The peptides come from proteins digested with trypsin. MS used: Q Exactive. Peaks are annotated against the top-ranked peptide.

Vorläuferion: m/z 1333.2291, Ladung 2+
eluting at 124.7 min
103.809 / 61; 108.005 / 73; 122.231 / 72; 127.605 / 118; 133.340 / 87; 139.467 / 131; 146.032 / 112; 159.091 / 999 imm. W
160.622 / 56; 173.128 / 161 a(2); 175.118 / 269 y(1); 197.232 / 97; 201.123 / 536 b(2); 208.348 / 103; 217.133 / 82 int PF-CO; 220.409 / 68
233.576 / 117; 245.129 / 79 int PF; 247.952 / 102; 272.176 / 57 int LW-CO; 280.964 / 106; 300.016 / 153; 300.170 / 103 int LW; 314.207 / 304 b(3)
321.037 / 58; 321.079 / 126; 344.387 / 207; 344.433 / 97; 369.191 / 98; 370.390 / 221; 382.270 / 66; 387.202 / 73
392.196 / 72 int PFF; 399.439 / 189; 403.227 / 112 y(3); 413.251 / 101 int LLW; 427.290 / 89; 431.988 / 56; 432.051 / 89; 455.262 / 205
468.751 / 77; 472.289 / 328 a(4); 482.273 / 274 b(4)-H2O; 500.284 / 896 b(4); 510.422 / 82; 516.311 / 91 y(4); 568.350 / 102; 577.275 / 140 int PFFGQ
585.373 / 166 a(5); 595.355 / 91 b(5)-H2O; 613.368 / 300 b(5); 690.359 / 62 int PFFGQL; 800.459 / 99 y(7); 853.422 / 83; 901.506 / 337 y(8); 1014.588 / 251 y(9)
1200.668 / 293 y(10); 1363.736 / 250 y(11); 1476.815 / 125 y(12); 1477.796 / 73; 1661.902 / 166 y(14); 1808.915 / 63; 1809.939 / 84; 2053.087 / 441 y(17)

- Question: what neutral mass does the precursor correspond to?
  M = (m/z − 1.00728) × 2 = 2664.444 Da.

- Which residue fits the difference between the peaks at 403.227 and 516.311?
  The gap equals 113.084 and corresponds to leucine or isoleucine (L/I), which has a residue mass of 113.084.

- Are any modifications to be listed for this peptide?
  The answer is no.

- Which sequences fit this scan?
  SLLWIPFFGQLYWLTGNLLIDR (99%)

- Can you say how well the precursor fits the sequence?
  The error is -1.2 ppm relative to the theoretical m/z of 1333.2307.

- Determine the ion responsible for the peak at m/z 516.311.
  m/z 516.311 corresponds to y(4), i.e. the last 4 residues (LIDR), charge 1+.

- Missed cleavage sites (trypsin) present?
  There are none.

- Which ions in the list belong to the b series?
  b2, b3, b4 and b5.